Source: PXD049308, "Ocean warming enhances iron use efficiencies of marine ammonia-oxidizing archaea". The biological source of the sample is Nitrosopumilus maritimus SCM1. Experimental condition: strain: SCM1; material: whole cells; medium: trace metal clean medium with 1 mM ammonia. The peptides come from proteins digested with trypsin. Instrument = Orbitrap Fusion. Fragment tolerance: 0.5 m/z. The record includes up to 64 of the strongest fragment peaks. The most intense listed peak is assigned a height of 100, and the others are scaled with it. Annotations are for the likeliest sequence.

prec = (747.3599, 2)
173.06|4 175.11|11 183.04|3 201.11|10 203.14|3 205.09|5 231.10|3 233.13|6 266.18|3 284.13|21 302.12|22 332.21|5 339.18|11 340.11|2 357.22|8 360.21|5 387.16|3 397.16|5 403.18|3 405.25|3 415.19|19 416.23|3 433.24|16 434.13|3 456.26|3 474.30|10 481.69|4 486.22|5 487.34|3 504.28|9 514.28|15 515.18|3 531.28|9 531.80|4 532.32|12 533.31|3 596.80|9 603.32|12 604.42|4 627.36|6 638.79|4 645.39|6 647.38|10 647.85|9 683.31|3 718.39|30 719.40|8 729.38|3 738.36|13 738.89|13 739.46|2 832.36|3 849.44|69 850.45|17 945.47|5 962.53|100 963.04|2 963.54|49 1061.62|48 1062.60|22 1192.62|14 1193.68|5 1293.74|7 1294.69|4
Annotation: 175.11 (y1 +R), 360.21 (y3 +GK), 474.30 (y4 +N), 603.32 (y5 +E), 718.39 (y6 +D), 849.44 (y7 +M), 962.53 (y8 +L), 481.69 (y8^2), 1061.62 (y9 +V), 531.28 (y9^2), 1192.62 (y10 +M), 596.80 (y10^2), 1293.74 (y11 +T), 647.38 (y11^2), 201.11 (b2 +EA), 302.12 (b3 +T), 433.24 (b4 +M), 532.32 (b5 +V), 645.39 (b6 +L), 456.26 (y4-H2O), 832.36 (y7-NH3), 945.47 (y8-NH3), 183.04 (b2-H2O), 284.13 (b3-H2O), 415.19 (b4-H2O), 514.28 (b5-H2O), 627.36 (b6-H2O), 173.06 (a2), 405.25 (a4), 504.28 (a5), 738.36 (precursor-H2O^2), 416.23 (b4-H2O M+1), 434.13 (b4 M+1), 515.18 (b5-H2O M+1), 533.31 (b5 M+1), 604.42 (y5 M+1), 719.40 (y6 M+1), 850.45 (y7 M+1), 1062.60 (y9 M+1), 1193.68 (y10 M+1), 1294.69 (y11 M+1)
Sequences that fit: {"EATMVLMDENGKR": 0.99}
PTMs: none; Elemental formula: C60H104N18O22S2; Calculated mass: 1492.7014 Da; Intensity explained: 79%; Bond coverage: 10 of 12; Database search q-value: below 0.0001; From protein: Exosome complex component Rrp41 (rrp41, A9A5C9); Protein positions: 5-17; Taxon: Nitrosopumilus maritimus; Measured neutral mass: 1492.705 Da; Order not shown by the fragments: E1-A2, G11-K12